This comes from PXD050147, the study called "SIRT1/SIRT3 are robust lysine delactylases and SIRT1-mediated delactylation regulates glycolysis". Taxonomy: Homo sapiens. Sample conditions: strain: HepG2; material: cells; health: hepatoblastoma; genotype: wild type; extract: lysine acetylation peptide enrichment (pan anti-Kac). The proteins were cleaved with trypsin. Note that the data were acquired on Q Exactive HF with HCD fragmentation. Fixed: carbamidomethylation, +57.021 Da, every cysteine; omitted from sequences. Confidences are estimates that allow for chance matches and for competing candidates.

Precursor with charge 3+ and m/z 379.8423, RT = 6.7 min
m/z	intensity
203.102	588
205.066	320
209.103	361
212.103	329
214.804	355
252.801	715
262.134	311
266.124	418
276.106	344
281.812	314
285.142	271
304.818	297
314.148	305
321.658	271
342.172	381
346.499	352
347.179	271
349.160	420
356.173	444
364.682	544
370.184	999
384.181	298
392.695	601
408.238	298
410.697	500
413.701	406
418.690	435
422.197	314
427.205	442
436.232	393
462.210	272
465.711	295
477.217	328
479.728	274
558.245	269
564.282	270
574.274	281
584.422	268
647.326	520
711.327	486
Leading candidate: M[+15.9949]GAHAGK[+42.0106]HSSP (90%)
Chemical formula: C46H72N16O16S
Calculated mass: 1136.5033 Da
Cleavages seen: 4 of 10
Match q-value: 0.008
Protein match: Pre-mRNA-splicing factor RBM22 (RBM22, Q9NW64)
Peak assignments:
  203.10 y2
  205.07 b2
  212.10 b3-CH4SO
  276.11 b3
  356.17 b7²⁺
  427.21 y4
  647.33 b7-CH4SO
  711.33 b7